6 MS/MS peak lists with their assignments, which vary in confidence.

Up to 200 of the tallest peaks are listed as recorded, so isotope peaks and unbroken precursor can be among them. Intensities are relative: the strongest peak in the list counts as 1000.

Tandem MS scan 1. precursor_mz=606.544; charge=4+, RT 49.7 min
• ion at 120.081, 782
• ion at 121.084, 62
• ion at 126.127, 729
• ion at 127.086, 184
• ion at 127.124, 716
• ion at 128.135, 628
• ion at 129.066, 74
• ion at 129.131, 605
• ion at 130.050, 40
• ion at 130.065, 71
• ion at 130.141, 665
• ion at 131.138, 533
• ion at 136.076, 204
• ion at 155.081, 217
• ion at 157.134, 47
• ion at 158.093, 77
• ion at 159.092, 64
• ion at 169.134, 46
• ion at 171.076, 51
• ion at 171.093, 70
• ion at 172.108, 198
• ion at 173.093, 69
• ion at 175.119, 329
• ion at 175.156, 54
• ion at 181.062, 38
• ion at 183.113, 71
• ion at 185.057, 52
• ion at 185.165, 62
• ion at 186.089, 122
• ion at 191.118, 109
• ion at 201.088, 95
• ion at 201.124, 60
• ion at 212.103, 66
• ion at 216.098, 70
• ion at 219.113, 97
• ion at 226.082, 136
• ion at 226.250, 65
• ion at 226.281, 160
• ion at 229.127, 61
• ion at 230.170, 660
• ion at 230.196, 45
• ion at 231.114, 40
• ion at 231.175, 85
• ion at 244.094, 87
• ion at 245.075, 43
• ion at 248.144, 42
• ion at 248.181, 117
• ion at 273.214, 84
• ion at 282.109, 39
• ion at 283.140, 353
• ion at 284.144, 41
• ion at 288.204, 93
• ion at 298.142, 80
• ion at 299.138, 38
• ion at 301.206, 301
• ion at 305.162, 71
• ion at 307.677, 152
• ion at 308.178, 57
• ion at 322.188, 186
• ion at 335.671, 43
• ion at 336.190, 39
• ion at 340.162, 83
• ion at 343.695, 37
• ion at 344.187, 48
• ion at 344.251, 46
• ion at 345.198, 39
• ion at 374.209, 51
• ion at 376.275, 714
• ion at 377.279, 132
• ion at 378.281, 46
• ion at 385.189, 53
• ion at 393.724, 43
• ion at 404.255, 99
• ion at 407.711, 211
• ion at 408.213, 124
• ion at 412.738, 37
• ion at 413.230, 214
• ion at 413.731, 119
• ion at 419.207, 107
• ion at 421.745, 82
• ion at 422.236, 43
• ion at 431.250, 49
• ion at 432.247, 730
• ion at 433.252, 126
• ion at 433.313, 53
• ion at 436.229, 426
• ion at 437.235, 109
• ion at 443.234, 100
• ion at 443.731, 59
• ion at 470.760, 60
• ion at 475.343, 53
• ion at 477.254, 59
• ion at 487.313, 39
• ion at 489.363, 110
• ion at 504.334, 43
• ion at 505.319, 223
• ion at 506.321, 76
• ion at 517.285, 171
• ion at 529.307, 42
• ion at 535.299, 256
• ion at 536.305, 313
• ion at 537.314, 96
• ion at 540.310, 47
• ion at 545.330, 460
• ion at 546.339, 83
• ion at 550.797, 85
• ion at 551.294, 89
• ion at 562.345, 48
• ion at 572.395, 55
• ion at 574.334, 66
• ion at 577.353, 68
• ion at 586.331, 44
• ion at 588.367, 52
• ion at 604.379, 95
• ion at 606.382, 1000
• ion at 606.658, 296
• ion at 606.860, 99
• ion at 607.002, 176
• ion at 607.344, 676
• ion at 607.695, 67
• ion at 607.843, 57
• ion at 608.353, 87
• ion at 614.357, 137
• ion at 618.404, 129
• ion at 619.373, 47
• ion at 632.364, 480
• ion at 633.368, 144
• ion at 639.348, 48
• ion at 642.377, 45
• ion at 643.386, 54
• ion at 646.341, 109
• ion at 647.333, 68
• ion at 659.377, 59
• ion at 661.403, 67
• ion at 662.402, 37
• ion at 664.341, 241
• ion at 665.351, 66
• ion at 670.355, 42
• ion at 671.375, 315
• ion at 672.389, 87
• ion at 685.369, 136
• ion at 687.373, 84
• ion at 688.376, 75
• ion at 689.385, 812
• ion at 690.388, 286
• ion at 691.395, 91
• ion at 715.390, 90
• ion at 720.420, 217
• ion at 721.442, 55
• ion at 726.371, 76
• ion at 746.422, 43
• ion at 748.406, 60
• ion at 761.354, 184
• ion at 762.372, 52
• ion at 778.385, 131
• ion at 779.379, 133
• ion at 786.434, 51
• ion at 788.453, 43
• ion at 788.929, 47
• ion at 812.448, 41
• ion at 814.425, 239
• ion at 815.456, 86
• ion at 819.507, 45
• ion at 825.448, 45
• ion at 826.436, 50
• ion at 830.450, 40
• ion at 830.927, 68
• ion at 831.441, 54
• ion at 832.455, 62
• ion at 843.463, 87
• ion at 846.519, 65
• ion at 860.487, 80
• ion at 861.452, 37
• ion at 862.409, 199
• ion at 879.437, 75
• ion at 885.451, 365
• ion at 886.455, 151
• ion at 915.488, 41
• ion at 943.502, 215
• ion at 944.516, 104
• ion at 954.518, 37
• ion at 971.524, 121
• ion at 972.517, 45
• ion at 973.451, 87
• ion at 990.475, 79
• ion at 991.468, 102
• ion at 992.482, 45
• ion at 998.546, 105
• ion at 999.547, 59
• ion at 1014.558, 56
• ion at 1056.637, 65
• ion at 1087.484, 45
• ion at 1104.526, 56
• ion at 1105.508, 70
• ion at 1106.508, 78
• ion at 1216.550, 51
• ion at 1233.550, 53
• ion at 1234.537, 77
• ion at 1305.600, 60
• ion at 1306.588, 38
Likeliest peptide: not identified

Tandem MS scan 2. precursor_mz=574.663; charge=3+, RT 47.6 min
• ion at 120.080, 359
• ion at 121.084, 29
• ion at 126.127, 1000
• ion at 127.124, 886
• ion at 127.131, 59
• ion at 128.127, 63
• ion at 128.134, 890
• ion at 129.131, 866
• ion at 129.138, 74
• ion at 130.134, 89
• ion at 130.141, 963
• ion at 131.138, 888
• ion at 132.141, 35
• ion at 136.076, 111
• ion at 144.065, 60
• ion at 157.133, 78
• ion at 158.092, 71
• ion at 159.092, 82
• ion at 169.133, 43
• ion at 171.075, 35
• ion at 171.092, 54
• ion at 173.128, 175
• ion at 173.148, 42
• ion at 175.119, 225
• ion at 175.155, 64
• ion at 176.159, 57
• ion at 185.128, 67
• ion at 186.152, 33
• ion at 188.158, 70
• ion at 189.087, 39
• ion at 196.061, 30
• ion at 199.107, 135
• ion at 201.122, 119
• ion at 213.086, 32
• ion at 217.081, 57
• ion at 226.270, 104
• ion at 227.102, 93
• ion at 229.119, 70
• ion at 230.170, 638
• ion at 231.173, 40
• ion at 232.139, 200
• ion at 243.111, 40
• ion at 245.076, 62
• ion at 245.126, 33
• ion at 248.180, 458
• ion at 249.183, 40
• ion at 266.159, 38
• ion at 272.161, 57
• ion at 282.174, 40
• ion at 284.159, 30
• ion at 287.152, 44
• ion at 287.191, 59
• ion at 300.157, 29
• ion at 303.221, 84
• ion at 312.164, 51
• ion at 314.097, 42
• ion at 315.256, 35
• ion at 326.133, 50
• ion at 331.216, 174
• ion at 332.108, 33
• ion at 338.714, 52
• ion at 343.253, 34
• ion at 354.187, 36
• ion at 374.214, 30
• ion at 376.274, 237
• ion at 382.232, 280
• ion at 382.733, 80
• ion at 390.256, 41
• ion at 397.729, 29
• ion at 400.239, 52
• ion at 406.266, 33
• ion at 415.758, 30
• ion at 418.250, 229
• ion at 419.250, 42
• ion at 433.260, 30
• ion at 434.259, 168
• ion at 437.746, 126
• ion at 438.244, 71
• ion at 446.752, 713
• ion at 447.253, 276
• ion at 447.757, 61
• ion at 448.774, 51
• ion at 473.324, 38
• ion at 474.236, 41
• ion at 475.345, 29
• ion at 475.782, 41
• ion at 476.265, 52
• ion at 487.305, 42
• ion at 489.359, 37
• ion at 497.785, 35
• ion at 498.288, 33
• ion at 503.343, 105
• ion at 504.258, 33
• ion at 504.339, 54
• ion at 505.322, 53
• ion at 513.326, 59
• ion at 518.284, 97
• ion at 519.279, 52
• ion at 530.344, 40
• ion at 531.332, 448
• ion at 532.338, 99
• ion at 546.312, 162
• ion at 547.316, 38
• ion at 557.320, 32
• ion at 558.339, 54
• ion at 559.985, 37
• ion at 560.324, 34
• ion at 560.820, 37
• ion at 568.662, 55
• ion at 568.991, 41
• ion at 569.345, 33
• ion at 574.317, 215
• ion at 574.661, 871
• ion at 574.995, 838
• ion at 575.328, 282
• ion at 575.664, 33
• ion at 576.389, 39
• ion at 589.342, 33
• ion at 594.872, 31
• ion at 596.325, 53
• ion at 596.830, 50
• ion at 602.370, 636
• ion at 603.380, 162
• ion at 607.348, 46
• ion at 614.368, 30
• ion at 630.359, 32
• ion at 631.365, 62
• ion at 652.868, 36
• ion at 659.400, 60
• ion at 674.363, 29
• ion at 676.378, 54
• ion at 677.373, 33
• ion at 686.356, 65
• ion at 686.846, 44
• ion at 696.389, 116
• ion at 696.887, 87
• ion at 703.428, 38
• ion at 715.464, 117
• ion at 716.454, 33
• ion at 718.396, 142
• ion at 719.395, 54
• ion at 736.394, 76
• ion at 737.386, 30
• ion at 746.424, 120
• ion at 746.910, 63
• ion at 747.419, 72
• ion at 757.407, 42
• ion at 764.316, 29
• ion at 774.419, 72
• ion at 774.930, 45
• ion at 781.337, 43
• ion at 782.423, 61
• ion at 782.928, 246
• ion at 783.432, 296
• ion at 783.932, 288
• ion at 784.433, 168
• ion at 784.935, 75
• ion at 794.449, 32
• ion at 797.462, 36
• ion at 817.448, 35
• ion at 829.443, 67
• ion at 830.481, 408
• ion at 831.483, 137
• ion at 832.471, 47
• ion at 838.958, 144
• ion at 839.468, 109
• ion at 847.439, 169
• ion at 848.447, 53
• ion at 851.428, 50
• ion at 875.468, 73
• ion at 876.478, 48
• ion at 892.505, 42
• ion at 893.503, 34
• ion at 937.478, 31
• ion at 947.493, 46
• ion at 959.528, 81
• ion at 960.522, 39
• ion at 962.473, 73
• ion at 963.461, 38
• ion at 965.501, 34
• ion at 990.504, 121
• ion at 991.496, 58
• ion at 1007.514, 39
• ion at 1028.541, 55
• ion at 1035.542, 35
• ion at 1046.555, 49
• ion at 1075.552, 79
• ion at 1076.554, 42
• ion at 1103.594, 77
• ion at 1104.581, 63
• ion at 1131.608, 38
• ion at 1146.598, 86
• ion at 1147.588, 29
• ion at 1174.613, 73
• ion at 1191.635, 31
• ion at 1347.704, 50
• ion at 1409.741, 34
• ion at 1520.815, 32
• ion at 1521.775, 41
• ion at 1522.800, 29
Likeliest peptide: (tmt)-TSLALDESLFR(me2)GR
Confidence in the match: 85%
Matched intensity: 67%
Assignments: 175.119 = y1; 232.139 = y2; 282.174 = y4^2; 338.714 = y5^2; 382.232 = y6^2; 892.505 = y7; 446.752 = y7^2; 1007.514 = y8; 1191.635 = y10; 596.325 = y10^2; 652.868 = y11^2; 696.389 = y12^2; 331.216 = b1; 418.250 = b2; 531.332 = b3; 602.370 = b4; 715.464 = b5; 830.481 = b6; 959.528 = b7; 1046.555 = b8; 158.092 = y1-17; 546.312 = y4-17; 659.400 = y5-17; 746.424 = y6-17; 875.468 = y7-17; 437.746 = y7-18^2; 990.504 = y8-17; 1103.594 = y9-17; 1174.613 = y10-17; 400.239 = b2-18; 513.326 = b3-18; 1028.541 = b8-18; 303.221 = a1; 390.256 = a2; 503.343 = a3; 568.662 = p-18^3; 574.661 = p^3; 157.133 = int LA-28; 173.128 = int SL-28; 185.128 = int LA; 189.087 = int ES-28; 201.122 = int SL; 217.081 = int ES; 229.119 = int LD; 245.076 = int DE; 272.161 = int SLA; 300.157 = int ALD; 314.097 = int DES-18; 332.108 = int DES; 120.080 = imm(F); 230.170 = intact tag; 126.127 = reporter; 127.124 = reporter; 127.131 = reporter; 128.127 = reporter; 128.134 = reporter; 129.131 = reporter; 129.138 = reporter; 130.134 = reporter; 130.141 = reporter; 131.138 = reporter; 121.084 = imm(F) isotope; 132.141 = reporter isotope; 231.173 = intact tag isotope; 382.733 = y6^2 isotope; 419.250 = b2 isotope; 438.244 = y7-18^2 isotope; 447.253 = y7^2 isotope; 447.757 = y7^2 2nd isotope; 532.338 = b3 isotope; 547.316 = y4-17 isotope; 568.991 = p-18^3 isotope; 574.995 = p^3 isotope; 575.328 = p^3 2nd isotope; 575.664 = p^3 3rd isotope; 596.830 = y10^2 isotope; 696.887 = y12^2 isotope; 831.483 = b6 isotope; 876.478 = y7-17 isotope; 893.503 = y7 isotope

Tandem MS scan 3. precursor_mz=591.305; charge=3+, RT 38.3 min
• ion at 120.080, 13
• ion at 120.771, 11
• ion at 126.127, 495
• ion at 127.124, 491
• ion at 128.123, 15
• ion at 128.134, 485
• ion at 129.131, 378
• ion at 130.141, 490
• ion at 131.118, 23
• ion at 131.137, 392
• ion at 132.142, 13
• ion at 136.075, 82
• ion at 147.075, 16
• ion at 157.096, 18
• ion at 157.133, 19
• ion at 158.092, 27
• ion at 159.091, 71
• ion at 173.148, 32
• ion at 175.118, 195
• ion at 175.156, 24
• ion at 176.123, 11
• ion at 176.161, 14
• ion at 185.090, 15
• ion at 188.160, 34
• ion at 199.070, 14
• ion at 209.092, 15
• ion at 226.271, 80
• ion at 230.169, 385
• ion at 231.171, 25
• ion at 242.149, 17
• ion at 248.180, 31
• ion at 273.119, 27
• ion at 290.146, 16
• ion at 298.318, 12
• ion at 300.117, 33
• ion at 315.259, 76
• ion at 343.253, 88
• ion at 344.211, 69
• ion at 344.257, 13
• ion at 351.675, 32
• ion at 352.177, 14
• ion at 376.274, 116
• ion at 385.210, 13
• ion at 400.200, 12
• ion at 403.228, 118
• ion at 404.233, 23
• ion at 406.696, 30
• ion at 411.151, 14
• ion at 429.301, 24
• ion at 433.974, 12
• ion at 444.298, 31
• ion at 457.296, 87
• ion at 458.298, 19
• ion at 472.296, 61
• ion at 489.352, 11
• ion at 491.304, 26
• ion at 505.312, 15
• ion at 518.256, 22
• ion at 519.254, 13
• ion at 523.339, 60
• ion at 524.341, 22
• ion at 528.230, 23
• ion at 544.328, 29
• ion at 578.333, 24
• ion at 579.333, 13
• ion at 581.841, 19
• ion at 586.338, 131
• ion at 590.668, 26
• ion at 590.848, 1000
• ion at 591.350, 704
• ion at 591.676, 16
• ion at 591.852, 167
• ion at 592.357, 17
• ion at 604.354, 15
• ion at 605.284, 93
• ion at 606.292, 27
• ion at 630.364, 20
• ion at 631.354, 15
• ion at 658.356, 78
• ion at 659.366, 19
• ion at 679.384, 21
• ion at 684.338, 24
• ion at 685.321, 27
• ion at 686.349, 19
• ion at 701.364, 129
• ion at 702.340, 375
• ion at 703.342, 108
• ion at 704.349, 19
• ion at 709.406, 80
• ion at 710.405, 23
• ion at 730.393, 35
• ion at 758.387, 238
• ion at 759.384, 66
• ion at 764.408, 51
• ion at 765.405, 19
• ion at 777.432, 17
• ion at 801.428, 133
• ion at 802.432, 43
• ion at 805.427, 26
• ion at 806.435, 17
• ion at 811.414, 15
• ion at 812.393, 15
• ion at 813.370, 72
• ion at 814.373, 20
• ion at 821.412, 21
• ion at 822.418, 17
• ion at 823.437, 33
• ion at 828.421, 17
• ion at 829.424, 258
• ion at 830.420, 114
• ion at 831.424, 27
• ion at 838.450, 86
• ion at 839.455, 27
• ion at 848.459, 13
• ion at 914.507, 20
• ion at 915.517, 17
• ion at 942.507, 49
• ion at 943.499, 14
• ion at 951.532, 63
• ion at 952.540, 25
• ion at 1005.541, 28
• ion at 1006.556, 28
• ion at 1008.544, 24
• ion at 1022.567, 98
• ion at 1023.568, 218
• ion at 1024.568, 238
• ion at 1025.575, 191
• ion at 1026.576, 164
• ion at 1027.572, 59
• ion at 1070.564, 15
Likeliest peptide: (tmt)-NLEN(deam)GALQPSDLDR
Confidence in the match: 99%
Matched intensity: 55%; Source protein: Serine/threonine-protein kinase 24 (STK24, Q9Y6E0); Residues: 348-361
Assignments: 175.118 = y1; 290.146 = y2; 403.228 = y3; 518.256 = y4; 605.284 = y5; 702.340 = y6; 351.675 = y6^2; 344.211 = b1; 457.296 = b2; 586.338 = b3; 701.364 = b4; 758.387 = b5; 829.424 = b6; 942.507 = b7; 1070.564 = b8; 158.092 = y1-17; 273.119 = y2-17; 813.370 = y7-17; 406.696 = y7-18^2; 684.338 = b4-17; 811.414 = b6-18; 812.393 = b6-17; 429.301 = a2; 730.393 = a5; 801.428 = a6; 914.507 = a7; 157.096 = int PS-28; 185.090 = int PS; 242.149 = int LQ; 300.117 = int PSD; 528.230 = int PSDLD; 230.169 = intact tag; 126.127 = reporter; 127.124 = reporter; 128.123 = reporter; 128.134 = reporter; 129.131 = reporter; 130.141 = reporter; 131.137 = reporter; 132.142 = reporter isotope; 176.123 = y1 isotope; 231.171 = intact tag isotope; 352.177 = y6^2 isotope; 404.233 = y3 isotope; 458.298 = b2 isotope; 519.254 = y4 isotope; 606.292 = y5 isotope; 703.342 = y6 isotope; 704.349 = y6 2nd isotope; 759.384 = b5 isotope; 802.432 = a6 isotope; 814.373 = y7-17 isotope; 830.420 = b6 isotope; 831.424 = b6 2nd isotope; 915.517 = a7 isotope

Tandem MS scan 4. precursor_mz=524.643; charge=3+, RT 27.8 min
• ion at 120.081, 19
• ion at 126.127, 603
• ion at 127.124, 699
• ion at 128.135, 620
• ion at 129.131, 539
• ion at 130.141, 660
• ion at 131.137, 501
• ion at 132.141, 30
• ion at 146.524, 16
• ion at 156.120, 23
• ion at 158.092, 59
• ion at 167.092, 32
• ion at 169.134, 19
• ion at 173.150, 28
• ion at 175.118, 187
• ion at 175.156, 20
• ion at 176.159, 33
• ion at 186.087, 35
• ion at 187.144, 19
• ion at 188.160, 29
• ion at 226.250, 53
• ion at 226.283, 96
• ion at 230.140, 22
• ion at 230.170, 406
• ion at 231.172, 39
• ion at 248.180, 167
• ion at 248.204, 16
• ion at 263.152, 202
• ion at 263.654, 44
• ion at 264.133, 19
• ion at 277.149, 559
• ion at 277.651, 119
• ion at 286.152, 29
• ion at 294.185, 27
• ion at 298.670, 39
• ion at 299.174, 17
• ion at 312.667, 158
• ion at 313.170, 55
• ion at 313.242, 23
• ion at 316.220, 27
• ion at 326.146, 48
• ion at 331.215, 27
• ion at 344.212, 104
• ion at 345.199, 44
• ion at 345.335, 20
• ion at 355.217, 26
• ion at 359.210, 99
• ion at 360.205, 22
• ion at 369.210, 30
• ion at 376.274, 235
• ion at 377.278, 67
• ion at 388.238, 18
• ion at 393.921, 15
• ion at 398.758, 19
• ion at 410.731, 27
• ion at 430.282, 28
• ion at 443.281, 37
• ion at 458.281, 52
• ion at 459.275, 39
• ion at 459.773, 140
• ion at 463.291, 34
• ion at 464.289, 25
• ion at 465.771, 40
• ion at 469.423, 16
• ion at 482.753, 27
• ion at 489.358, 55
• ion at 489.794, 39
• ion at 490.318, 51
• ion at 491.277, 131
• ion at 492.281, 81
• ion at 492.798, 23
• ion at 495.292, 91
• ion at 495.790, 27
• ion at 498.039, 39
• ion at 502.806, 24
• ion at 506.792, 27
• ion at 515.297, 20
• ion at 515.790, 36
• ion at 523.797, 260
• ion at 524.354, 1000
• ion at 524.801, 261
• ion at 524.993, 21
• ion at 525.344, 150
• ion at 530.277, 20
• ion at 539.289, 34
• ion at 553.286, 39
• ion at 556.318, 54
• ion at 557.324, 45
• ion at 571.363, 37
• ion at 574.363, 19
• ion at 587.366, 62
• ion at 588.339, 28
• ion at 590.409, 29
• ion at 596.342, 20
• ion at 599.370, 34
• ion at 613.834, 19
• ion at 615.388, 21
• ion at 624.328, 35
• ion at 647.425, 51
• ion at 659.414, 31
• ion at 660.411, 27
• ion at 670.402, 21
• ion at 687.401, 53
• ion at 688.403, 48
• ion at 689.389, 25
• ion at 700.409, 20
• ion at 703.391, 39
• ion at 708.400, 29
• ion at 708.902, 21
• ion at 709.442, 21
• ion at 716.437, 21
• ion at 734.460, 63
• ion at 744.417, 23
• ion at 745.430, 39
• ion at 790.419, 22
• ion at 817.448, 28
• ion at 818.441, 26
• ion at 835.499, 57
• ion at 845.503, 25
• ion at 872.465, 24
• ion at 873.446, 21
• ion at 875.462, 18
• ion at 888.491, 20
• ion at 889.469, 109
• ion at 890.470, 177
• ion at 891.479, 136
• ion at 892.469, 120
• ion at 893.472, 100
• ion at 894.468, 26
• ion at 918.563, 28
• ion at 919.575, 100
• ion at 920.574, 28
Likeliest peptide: (tmt)-EH(cam)ALTSGTIK(tmt)
Confidence in the match: 75%
Assignments: 376.274 = y1; 489.358 = y2; 590.409 = y3; 647.425 = y4; 734.460 = y5; 835.499 = y6; 359.210 = b1; 553.286 = b2; 277.149 = b2^2; 624.328 = b3; 312.667 = b3^2; 369.210 = b4^2; 360.205 = b4-18^2; 410.731 = b5-18^2; 482.753 = b7-18^2; 331.215 = a1; 230.170 = intact tag; 126.127 = reporter; 127.124 = reporter; 128.135 = reporter; 129.131 = reporter; 130.141 = reporter; 131.137 = reporter; 132.141 = reporter isotope; 231.172 = intact tag isotope; 277.651 = b2^2 isotope; 313.170 = b3^2 isotope; 377.278 = y1 isotope

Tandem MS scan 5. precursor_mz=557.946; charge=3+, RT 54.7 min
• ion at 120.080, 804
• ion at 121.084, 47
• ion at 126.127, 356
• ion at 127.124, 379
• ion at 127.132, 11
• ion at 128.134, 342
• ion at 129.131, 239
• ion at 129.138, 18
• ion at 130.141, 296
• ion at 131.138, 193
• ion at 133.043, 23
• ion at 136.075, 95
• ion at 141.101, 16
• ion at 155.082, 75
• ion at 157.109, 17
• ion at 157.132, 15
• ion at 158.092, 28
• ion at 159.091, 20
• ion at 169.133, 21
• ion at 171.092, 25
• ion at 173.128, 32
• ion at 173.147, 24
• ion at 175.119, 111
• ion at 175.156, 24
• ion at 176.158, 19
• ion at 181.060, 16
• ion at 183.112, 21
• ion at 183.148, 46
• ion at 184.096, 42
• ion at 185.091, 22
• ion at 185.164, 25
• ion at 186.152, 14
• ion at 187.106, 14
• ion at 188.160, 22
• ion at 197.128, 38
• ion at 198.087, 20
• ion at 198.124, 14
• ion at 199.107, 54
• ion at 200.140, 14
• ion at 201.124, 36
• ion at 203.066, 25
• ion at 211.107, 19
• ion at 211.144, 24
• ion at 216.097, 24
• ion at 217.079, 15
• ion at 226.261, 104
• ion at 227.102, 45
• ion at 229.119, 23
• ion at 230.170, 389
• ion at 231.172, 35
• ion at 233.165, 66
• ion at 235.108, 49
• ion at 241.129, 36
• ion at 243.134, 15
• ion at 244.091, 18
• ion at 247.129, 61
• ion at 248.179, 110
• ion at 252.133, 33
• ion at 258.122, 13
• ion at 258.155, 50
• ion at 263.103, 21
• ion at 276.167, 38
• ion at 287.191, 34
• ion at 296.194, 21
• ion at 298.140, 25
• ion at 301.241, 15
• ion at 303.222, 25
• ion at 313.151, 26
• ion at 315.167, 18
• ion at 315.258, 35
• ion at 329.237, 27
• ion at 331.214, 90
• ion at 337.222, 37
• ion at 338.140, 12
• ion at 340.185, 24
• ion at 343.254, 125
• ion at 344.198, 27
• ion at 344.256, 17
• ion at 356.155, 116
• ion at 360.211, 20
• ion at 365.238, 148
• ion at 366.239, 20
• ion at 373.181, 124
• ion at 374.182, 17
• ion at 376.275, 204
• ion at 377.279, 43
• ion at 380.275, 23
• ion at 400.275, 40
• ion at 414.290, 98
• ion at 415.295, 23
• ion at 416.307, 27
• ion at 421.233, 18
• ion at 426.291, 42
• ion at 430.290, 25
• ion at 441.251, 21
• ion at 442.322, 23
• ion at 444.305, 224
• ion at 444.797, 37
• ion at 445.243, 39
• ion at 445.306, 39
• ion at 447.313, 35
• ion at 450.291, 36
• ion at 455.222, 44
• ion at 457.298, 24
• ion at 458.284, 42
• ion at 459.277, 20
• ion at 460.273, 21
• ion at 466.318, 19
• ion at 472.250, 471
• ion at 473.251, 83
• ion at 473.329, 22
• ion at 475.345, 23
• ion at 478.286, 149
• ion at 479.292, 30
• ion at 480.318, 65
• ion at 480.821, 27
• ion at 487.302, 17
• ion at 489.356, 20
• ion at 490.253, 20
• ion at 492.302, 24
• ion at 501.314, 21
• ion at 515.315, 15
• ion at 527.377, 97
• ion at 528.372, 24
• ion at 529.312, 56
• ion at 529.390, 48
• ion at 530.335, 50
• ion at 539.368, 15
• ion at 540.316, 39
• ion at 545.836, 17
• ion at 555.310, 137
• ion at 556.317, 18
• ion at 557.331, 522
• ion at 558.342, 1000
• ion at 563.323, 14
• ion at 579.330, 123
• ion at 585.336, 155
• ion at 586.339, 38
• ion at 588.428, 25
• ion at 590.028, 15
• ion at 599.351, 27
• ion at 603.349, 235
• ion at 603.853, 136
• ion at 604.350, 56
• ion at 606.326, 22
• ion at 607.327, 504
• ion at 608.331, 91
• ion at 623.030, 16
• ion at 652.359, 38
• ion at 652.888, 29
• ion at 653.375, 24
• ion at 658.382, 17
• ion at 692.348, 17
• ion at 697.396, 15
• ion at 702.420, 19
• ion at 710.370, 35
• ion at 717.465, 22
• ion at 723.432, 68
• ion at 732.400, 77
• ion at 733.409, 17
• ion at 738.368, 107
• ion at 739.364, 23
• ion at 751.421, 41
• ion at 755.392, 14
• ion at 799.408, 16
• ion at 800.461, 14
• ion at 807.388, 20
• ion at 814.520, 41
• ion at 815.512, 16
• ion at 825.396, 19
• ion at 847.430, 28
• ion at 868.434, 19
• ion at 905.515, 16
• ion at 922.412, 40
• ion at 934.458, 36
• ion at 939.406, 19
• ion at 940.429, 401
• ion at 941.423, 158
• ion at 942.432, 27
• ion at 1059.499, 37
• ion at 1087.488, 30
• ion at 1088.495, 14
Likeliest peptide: (tmt)-TFEMSDFIVDT(-h2o)R
Confidence in the match: 85%
Matched intensity: 50%; Source protein: Filamin-B (FLNB, O75369); Residues: 2017-2028
Assignments: 175.119 = y1; 258.155 = y2; 373.181 = y3; 472.250 = y4; 585.336 = y5; 732.400 = y6; 847.430 = y7; 934.458 = y8; 331.214 = b1; 478.286 = b2; 607.327 = b3; 738.368 = b4; 825.396 = b5; 940.429 = b6; 1087.488 = b7; 157.109 = y1-18; 158.092 = y1-17; 241.129 = y2-17; 356.155 = y3-17; 455.222 = y4-17; 460.273 = b2-18; 807.388 = b5-18; 922.412 = b6-18; 303.222 = a1; 450.291 = a2; 579.330 = a3; 710.370 = a4; 1059.499 = a7; 203.066 = int SD; 235.108 = int DF-28; 263.103 = int DF; 298.140 = int VDT(-h2o); 120.080 = imm(F); 230.170 = intact tag; 126.127 = reporter; 127.124 = reporter; 127.132 = reporter; 128.134 = reporter; 129.131 = reporter; 129.138 = reporter; 130.141 = reporter; 131.138 = reporter; 121.084 = imm(F) isotope; 231.172 = intact tag isotope; 374.182 = y3 isotope; 473.251 = y4 isotope; 479.292 = b2 isotope; 586.339 = y5 isotope; 608.331 = b3 isotope; 733.409 = y6 isotope; 1088.495 = b7 isotope

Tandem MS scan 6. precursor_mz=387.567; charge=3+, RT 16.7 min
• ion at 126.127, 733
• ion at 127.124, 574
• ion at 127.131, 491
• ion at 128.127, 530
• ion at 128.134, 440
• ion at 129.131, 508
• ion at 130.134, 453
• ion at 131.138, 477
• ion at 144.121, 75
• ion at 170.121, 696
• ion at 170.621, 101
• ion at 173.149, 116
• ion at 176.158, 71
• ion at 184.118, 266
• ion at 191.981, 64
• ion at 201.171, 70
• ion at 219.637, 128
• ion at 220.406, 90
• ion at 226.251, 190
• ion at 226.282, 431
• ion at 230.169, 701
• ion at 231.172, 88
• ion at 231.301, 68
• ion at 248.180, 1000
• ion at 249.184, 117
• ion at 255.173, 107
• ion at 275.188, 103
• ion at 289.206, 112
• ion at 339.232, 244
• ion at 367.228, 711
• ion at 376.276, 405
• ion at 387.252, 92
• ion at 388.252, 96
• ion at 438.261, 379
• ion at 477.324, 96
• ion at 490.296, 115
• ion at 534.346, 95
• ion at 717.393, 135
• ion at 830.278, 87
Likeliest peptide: (tmt)-HADGATK(tmt) via the M+3 peak
Confidence in the match: 85%
Matched intensity: 64%; Source protein: Isoform 3 of Ligand-dependent corepressor (LCOR, Q96JN0-3); Residues: 1424-1430
Assignments: 376.276 = y1; 477.324 = y2; 367.228 = b1; 184.118 = b1^2; 438.261 = b2; 219.637 = b2^2; 339.232 = a1; 230.169 = intact tag; 126.127 = reporter; 127.124 = reporter; 127.131 = reporter; 128.127 = reporter; 128.134 = reporter; 129.131 = reporter; 130.134 = reporter; 131.138 = reporter; 231.172 = intact tag isotope

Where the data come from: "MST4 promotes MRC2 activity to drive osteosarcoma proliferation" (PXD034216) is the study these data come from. Species sampled: Homo sapiens. Experimental condition: strain: SaOS-2; material: osteosarcoma cells; tmt mix: MST4 overexpression and empty vector control, three replicates each. The peptides come from proteins digested with trypsin. Instrument = Orbitrap Fusion; fragmentation = HCD.